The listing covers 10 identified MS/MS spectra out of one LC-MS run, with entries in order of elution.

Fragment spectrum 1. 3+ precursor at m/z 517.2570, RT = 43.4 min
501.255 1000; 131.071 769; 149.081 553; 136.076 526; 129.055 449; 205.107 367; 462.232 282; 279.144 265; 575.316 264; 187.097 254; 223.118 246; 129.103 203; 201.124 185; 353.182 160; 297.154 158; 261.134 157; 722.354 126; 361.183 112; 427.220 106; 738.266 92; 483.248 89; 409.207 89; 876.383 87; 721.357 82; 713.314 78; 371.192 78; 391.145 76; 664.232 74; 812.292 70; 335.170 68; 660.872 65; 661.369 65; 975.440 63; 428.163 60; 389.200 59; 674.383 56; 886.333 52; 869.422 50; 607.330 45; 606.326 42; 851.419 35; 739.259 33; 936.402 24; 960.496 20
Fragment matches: y(3) = 361.183; y(4) = 462.232; y(5) = 575.316; y(6) = 674.383; b(5) = 713.314; b(6) = 876.383; b(7) = 975.440; imm Y = 136.076
Ranked matches:
* KYYEEYVITGER (90%)

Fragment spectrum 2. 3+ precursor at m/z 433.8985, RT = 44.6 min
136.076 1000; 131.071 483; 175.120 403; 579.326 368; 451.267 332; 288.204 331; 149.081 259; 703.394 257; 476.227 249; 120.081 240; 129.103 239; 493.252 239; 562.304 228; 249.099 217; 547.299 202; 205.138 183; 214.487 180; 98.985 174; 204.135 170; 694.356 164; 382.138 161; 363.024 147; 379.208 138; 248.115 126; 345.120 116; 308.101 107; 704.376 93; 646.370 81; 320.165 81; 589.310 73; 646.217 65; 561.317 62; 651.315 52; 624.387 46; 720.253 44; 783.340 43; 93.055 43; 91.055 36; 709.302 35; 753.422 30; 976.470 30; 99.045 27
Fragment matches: y(1) = 175.120; y(2) = 288.204; y(3) = 451.267; y(4) = 579.326; y(5) = 694.356; b(3) = 379.208; b(4) = 493.252; y(4)-18 = 561.317; y(4)-17 = 562.304; b(2)-18 = 248.115; b(2)-17 = 249.099; b(4)-17 = 476.227; b(5)-17 = 589.310; imm Y = 136.076
Ranked matches:
* QHINIDQYIR (99%)

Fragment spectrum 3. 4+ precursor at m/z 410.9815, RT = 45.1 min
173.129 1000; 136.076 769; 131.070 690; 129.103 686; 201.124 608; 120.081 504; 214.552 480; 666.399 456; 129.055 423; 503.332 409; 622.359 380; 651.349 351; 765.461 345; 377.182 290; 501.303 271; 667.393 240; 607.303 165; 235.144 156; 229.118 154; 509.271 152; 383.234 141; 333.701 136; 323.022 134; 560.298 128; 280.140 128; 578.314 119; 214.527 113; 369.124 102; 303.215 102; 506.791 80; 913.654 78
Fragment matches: y(2) = 303.215; y(4) = 503.332; y(5) = 666.399; y(5)^2+ = 333.701; y(6) = 765.461; y(6)^2+ = 383.234; b(5) = 501.303; imm Y = 136.076
Ranked matches:
* KTVTAM(ox)DIVYSLKR (90%)

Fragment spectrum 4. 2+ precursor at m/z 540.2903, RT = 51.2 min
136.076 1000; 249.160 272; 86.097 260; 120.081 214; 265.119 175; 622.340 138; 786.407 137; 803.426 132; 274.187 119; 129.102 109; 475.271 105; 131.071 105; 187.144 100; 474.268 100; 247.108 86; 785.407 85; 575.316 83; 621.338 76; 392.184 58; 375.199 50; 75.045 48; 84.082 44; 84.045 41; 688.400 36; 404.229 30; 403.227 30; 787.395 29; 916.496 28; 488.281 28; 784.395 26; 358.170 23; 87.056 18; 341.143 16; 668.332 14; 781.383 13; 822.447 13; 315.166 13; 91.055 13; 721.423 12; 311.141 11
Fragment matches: y(3) = 375.199; y(4) = 488.281; y(5) = 575.316; y(6) = 688.400; y(7) = 803.426; b(3) = 392.184; y(1)-18 = 129.102; y(3)-17 = 358.170; y(7)-17 = 786.407; a(2) = 249.160; int(SLN) = 315.166; imm K-17 = 84.082; imm L/I = 86.097; imm N = 87.056; imm Y = 136.076
Ranked matches:
* YLDISLNNK (99%)

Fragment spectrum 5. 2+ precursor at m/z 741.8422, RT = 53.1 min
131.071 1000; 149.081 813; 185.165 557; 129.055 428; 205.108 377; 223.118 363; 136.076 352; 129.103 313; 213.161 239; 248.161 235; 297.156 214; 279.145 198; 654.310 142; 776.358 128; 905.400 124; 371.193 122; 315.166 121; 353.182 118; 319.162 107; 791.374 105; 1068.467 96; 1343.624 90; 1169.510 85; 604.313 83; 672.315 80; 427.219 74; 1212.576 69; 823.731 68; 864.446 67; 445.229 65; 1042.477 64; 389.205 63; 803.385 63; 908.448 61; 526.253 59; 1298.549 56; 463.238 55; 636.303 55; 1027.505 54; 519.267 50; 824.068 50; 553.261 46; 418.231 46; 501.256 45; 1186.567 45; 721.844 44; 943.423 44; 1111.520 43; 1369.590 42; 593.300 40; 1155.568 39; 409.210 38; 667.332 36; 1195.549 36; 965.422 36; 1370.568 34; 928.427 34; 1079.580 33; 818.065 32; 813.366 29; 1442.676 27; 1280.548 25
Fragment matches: y(3) = 319.162; y(4) = 418.231; y(5) = 604.313; y(7) = 776.358; y(8) = 905.400; y(9) = 1068.467; y(10) = 1169.510; y(11) = 1298.549; y(12) = 1369.590; y(1)-18 = 129.103; y(11)-18 = 1280.548; imm Y = 136.076
Ranked matches:
* IAETYEGDWVDGK (90%)

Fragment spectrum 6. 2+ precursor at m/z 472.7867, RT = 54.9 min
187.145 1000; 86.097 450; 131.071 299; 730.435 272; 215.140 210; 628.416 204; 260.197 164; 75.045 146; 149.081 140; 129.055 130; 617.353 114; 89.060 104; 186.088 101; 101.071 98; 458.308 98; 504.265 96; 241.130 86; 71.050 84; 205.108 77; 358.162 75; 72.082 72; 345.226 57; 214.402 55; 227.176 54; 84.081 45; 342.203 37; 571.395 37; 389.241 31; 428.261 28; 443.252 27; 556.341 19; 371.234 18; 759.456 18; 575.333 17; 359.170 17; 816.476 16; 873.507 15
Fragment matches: y(2) = 260.197; y(3) = 389.241; y(4) = 504.265; y(5) = 617.353; y(6) = 730.435; b(2) = 215.140; b(5) = 556.341; y(3)-18 = 371.234; a(2) = 187.145; int(II) = 227.176; int(IID) = 342.203; int(IDE) = 358.162; imm K-17 = 84.081; imm L/I = 86.097
Ranked matches:
* TIIIDEIK (99%)

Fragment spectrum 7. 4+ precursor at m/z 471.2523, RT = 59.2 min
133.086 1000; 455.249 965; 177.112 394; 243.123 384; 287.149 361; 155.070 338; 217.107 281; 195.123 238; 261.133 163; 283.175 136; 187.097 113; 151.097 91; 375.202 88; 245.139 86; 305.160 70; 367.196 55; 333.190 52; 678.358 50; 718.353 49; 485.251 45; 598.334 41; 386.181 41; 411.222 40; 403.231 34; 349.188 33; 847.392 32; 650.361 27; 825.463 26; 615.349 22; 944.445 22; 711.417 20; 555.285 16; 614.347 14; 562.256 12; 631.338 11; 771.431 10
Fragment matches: y(5) = 555.285; y(6) = 718.353; y(7) = 847.392; y(8) = 944.445; b(3) = 386.181; b(4) = 485.251; b(5) = 598.334; b(6) = 711.417; b(7) = 825.463
Ranked matches:
* THFVLLNIPEYAEHAK (90%)

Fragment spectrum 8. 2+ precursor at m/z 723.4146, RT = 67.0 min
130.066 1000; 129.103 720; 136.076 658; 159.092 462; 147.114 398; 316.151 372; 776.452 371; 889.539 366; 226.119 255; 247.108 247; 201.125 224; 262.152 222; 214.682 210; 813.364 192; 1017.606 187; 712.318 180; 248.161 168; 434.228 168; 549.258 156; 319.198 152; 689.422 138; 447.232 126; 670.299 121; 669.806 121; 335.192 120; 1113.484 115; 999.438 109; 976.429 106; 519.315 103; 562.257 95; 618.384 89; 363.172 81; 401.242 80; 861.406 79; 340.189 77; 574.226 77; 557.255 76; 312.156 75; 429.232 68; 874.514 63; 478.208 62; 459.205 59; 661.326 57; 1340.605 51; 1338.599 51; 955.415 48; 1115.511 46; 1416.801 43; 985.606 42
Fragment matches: y(1) = 147.114; y(3) = 335.192; y(5) = 519.315; y(6) = 618.384; y(7) = 689.422; y(8) = 776.452; y(9) = 889.539; y(10) = 1017.606; b(2) = 201.125; b(3) = 316.151; b(4) = 429.232; y(1)-18 = 129.103; a(4) = 401.242
Ranked matches:
* LSDLQLSAVALTSK (98%)

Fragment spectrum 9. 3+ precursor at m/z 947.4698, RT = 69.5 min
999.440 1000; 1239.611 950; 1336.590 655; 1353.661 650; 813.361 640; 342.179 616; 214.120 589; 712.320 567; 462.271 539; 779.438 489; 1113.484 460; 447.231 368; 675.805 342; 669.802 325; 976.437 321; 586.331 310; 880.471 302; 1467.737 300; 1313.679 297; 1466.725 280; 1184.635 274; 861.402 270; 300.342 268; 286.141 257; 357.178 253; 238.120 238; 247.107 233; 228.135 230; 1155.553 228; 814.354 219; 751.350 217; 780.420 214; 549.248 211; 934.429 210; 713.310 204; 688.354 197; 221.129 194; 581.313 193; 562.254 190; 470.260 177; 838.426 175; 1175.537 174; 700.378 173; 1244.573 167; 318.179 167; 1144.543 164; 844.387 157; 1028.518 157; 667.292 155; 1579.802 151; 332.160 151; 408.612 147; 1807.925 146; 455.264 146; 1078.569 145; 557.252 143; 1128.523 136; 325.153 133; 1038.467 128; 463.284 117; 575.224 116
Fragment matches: y(4) = 462.271; y(6) = 700.378; y(9) = 1028.518; y(11) = 1239.611; y(12) = 1353.661; y(13) = 1466.725; y(14) = 1579.802; y(16) = 1807.925; b(2) = 214.120; b(3) = 342.179; b(8) = 934.429; y(15)-18^2+ = 838.426; b(3)-17 = 325.153; b(11)-17 = 1244.573; int(NNLI) = 455.264; y(13) 13C = 1467.737
Ranked matches:
* NVQVDNTYVNNLINPNDNVTHPFAK (90%)

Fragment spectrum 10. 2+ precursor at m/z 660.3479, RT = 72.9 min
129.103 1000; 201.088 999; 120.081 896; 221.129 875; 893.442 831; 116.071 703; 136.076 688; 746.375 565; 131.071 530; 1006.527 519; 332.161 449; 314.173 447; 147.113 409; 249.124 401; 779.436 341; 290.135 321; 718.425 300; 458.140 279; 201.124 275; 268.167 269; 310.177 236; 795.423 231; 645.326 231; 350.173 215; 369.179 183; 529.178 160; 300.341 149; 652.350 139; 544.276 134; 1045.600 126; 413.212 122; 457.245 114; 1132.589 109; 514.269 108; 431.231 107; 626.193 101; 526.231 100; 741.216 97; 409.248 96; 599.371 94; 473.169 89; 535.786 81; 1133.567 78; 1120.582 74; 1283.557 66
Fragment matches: y(1) = 147.113; y(2) = 310.177; y(3) = 457.245; y(4) = 544.276; y(5) = 645.326; y(6) = 746.375; y(7) = 893.442; y(8) = 1006.527; b(2) = 201.088; b(3) = 314.173; y(1)-18 = 129.103; b(4)-18 = 409.248; int(FT-28) = 221.129; int(FT) = 249.124; int(TTS) = 290.135; int(FTT-18) = 332.161; int(FTT) = 350.173; imm F = 120.081; imm Y = 136.076
Ranked matches:
* EAILFTTSFYK (99%)

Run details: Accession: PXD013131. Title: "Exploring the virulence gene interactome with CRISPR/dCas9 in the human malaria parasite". The sample derives from Plasmodium falciparum 3D7. Sample conditions: strain: 3D7. Protein cleavage by trypsin. The measurements used Q Exactive HF-X as the mass spectrometer and HCD for fragmentation.